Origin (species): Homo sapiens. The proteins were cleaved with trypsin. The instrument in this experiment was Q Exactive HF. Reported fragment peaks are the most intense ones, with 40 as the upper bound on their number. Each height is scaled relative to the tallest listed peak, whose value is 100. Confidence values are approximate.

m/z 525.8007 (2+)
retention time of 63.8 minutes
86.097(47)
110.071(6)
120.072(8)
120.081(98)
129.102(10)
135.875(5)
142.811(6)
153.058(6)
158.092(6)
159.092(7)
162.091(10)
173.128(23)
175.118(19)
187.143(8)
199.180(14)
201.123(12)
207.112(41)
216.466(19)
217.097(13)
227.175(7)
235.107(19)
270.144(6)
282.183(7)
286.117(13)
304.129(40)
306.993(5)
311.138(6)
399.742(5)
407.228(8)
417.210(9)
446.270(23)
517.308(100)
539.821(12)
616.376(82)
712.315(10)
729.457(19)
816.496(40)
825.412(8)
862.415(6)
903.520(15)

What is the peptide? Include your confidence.
FSSLVAATVR (0.99)

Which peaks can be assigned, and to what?
517.308 is y5 | 120.081 is immonium F | 616.376 is y6 | 86.097 is immonium L/I | 207.112 is a2 | 304.129 is b3-H2O | 816.496 is y8 | 446.270 is y4 | 173.128 is int(SL-CO) | 175.118 is y1 | 729.457 is y7 | 235.107 is b2 | 903.520 is y9 | 217.097 is b2-H2O | 201.123 is int(SL) | 417.210 is b4-H2O | 158.092 is y1-NH3 | 399.742 is y8-H2O(2+)